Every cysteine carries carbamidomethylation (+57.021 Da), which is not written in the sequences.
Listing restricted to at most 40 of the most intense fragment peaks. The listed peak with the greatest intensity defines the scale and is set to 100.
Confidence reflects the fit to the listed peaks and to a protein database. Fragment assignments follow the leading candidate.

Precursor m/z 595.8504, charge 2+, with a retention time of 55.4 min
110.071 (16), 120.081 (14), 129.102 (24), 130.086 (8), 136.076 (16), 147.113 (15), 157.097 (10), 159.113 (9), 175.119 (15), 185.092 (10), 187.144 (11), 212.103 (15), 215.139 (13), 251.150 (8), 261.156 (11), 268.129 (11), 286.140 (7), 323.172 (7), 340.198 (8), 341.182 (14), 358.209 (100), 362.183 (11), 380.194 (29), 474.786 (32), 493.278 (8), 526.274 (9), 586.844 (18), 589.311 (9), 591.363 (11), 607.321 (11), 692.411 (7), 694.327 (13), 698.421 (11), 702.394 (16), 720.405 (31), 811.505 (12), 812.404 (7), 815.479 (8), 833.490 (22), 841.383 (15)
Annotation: y(1) +K = 147.113; y(2) +N = 261.156; y(3) +P = 358.209; y(6) +NII = 698.421; y(7) +I = 811.505; y(8)²⁺ +H = 474.786; b(3) +ELH = 380.194; b(4) +I = 493.278; b(5) +N = 607.321; b(6) +I = 720.405; b(7) +I = 833.490; y(1)-H2O = 129.102; y(1)-NH3 = 130.086; y(3)-H2O = 340.198; y(3)-NH3 = 341.182; b(3)-H2O = 362.183; b(5)-H2O = 589.311; b(6)-H2O = 702.394; b(7)-H2O = 815.479; a(2) = 215.139; a(6) = 692.411; prec-H2O²⁺ = 586.844; int. PN = 212.103; int. LH = 251.150; immonium H = 110.071
Best hit: ELHINIIPNK
Match probability: 50%
Alternative assignments: ELHINLIPNK (confidence 50%)
These differ only by I and L, which have the same mass.

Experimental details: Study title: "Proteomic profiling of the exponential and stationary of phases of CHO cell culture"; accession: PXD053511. The origin of the sample is Cricetulus griseus. Sample details: strain: CHO-K1GS (non-antibody producing); material: cell pellet; medium: CD FortiCHO with 4 mM L-glutamine; treatment: cycloheximide before harvest; dose: 100 µg/ml for 5 min; time: 96 h (exponential phase). Digestion of the proteins employed trypsin. Acquired on Orbitrap Eclipse with HCD.